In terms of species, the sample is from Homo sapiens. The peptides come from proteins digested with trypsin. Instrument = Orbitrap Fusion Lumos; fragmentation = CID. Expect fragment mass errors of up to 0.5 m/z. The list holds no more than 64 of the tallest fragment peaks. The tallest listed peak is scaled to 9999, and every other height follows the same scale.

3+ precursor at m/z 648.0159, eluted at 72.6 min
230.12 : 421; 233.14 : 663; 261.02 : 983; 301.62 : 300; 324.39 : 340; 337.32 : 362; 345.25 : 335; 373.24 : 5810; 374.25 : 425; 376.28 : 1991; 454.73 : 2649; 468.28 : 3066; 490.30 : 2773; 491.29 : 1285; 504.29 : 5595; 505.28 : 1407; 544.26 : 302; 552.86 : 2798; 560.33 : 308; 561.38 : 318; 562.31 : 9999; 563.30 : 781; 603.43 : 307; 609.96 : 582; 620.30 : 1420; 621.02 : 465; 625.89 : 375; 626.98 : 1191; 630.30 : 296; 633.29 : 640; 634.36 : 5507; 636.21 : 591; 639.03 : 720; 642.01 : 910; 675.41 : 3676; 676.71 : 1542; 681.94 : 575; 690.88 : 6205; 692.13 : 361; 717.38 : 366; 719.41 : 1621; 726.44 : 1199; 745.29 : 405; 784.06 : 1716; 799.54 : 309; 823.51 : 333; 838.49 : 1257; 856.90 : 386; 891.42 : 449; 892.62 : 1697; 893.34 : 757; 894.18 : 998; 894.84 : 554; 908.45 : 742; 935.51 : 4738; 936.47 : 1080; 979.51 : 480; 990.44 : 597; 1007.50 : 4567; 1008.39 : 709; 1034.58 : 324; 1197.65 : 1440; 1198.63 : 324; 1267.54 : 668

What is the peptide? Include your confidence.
{"[TMT6plex]-M[Oxidation]QGEK[TMT6plex]GM[Oxidation]QGEK[TMT6plex]": "confident, 99%"}

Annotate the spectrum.
376.28 is y_1, 505.28 is y_2 or b_2, 562.31 is y_3 or b_3, 626.98 is b_7^2, 642.01 is prec-H2O^3, 690.88 is y_8^2 or b_8^2, 719.41 is y_9^2 or b_9^2, 784.06 is b_10^2

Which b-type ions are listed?
b7 and b10.